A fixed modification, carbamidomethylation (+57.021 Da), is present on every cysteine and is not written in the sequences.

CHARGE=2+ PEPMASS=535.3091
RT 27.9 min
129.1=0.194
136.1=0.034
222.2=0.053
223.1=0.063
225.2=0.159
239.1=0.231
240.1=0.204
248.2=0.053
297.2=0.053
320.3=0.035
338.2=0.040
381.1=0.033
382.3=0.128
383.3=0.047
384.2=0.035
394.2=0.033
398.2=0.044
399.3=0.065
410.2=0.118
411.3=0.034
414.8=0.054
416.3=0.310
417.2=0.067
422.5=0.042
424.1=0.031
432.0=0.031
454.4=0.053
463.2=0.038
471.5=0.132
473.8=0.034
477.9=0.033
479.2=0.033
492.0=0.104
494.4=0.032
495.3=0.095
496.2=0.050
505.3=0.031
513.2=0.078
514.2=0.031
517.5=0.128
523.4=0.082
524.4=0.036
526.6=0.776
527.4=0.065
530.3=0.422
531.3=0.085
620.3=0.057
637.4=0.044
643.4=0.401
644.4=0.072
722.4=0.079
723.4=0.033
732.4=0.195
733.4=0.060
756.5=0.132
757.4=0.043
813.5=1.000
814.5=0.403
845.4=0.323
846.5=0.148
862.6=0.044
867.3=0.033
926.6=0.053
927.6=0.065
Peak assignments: b2-H2O (239.1) | b3-NH3 (297.2) | y4-H2O (398.2) | b4-NH3 (410.2) | b4-NH3 isotope (411.3) | y4 (416.3) | y4 isotope (417.2) | y9 2+ (471.5) | b5-NH3 (523.4) | b5-NH3 isotope (524.4) | precursor-H2O 2+ (526.6) | y5 (530.3) | y5 isotope (531.3) | b6-NH3 (637.4) | y6 (643.4) | y6 isotope (644.4) | y7 (756.5) | y7 isotope (757.4) | y8 (813.5) | y8 isotope (814.5)
Best candidate: QKGLINPSGR (high, 99%)
Calculated monoisotopic mass: 1068.6040 Da | Precursor error: -0.3 ppm | Matched intensity: 58% | Cleavages seen: 6 of 9 | Protein: Large ribosomal subunit protein uL15c (RPL15, P25873) | Position in protein: 184-193 | Neutral mass: 1068.604 Da | Residues whose order the peaks leave open: P7-R10

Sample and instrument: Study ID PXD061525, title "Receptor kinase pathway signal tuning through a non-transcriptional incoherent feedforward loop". Species of origin: Arabidopsis thaliana. Sample conditions: treatment: CLE45 peptide; material: roots; dose: 20 nM; time: 3 h treatment; extract: anti-GFP immunoprecipitate, gel lane 15-250 kDa. The proteins underwent trypsin digestion. Data were collected on Orbitrap Fusion. Fragments were measured at unit resolution, so match them within 0.5 m/z.